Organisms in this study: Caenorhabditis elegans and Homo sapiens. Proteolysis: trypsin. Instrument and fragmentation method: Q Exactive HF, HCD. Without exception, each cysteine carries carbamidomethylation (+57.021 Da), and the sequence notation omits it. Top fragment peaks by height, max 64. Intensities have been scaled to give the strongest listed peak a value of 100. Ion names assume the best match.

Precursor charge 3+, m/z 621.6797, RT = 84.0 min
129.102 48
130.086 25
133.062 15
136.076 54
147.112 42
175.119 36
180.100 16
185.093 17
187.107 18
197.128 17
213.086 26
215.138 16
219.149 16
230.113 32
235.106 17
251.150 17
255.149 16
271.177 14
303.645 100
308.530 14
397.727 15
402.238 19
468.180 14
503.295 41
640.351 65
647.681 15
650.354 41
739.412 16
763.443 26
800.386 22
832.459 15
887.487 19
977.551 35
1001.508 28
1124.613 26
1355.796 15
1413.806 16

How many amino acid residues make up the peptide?
16 residues long.

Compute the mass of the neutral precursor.
(m/z − 1.00728) × 3 = 1862.017 Da.

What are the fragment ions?
175.119 y1 +R; 402.238 y3 +NL; 503.295 y4 +T; 640.351 y5 +H; 739.412 y6 +V; 1001.508 y8 +N(deam)F; 650.354 b6; 763.443 b7 +I; 977.551 b9 +VN(deam); 1124.613 b10 +F; 271.177 y2-NH3; 887.487 y15-H2O 2+

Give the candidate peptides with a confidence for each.
1. APIRPDIVN(deam)FVHTNLR (confidence 0.99)

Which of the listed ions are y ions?
y1, y3, y4, y5, y6 and y8.

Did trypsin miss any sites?
No missed cleavages.